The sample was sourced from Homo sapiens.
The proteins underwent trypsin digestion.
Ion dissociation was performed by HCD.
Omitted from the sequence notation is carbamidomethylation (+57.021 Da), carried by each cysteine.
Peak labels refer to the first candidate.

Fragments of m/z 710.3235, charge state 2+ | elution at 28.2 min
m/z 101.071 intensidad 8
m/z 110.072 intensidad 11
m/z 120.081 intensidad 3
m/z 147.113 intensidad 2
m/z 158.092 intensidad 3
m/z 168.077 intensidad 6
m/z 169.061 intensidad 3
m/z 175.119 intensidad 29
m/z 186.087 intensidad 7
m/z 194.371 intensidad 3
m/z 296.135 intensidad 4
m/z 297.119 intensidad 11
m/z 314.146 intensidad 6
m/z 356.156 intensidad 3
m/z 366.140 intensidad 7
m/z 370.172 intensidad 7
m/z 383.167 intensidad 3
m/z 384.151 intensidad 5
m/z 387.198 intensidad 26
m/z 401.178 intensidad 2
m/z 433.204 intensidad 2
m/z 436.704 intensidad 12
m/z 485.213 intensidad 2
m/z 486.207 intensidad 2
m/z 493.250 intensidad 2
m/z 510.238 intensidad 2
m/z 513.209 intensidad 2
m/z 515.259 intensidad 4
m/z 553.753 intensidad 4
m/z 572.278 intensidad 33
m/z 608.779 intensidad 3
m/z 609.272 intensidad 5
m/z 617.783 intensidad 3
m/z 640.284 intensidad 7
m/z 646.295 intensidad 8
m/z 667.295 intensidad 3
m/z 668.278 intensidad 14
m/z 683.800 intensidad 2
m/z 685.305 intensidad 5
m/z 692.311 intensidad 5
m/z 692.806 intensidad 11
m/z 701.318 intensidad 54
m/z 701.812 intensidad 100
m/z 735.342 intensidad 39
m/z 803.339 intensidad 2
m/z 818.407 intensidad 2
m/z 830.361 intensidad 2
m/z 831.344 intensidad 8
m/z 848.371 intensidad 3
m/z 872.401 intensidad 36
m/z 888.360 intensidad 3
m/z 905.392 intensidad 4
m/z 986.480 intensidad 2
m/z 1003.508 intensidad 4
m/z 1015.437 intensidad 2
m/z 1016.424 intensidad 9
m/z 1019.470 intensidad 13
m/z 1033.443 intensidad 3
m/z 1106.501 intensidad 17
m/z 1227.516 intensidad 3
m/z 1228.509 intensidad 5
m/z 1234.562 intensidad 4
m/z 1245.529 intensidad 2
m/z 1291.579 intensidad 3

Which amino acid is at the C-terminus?
R (arginine).

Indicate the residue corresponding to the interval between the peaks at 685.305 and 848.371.
Gap: 163.066 | Match: tyrosine (Y) | Residue mass: 163.063

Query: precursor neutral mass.
Result 1418.632 Da; calc: (m/z − 1.00728) × 2.

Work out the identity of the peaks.
175.119 = y_1 +R; 387.198 = y_3 +PD; 515.259 = y_4 +Q; 572.278 = y_5 +G; 735.342 = y_6 +Y; 872.401 = y_7 +H; 436.704 = y_7(2+); 1019.470 = y_8 +F; 510.238 = y_8(2+); 1106.501 = y_9 +S; 553.753 = y_9(2+); 1234.562 = y_10 +Q; 617.783 = y_10(2+); 1291.579 = y_11 +G; 646.295 = y_11(2+); 186.087 = b_2 +QG; 314.146 = b_3 +Q; 401.178 = b_4 +S; 685.305 = b_6 +FH; 848.371 = b_7 +Y; 905.392 = b_8 +G; 1033.443 = b_9 +Q; 1245.529 = b_11 +PD; 370.172 = y_3-NH3; 608.779 = y_10-H2O(2+); 609.272 = y_10-NH3(2+); 168.077 = b_2-H2O; 169.061 = b_2-NH3; 296.135 = b_3-H2O; 297.119 = b_3-NH3; 383.167 = b_4-H2O; 384.151 = b_4-NH3; 667.295 = b_6-H2O; 668.278 = b_6-NH3; 830.361 = b_7-H2O; 831.344 = b_7-NH3; 888.360 = b_8-NH3; 1015.437 = b_9-H2O; 1016.424 = b_9-NH3; 1227.516 = b_11-H2O; 1228.509 = b_11-NH3; 101.071 = a_1; 158.092 = a_2; 701.318 = precursor-H2O(2+); 701.812 = precursor-NH3(2+); 486.207 = int. HYGQ; 110.072 = H immonium; 120.081 = F immonium

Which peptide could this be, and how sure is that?
#1 QGQSFHYGQPDR (very high, 99%)